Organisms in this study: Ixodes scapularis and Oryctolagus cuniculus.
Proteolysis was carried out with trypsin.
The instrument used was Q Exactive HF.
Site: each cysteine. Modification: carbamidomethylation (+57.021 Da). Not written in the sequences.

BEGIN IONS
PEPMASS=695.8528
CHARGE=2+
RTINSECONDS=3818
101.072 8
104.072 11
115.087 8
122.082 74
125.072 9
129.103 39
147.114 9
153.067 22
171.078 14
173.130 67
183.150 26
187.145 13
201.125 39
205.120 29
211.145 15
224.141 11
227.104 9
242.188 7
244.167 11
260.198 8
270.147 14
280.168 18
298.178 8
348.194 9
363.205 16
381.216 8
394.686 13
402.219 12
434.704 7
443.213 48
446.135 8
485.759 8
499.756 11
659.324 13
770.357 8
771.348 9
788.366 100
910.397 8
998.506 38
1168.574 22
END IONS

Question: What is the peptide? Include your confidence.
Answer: KLCEQEPLSTVS (99%)

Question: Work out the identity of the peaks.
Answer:
Q immonium: 101.072
y2+: 205.120
b2+: 242.188
int PLS-H2O: 280.168
int PLS: 298.178
b6++: 394.686
b3+: 402.219
b7-NH3++: 434.704
b7++: 443.213
b8++: 499.756
b5+: 659.324
b6-H2O+: 770.357
b6+: 788.366
b8+: 998.506
b10-H2O+: 1168.574

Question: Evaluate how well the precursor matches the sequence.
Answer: The calculated value is m/z 695.8478, and the resulting error is +7.2 ppm.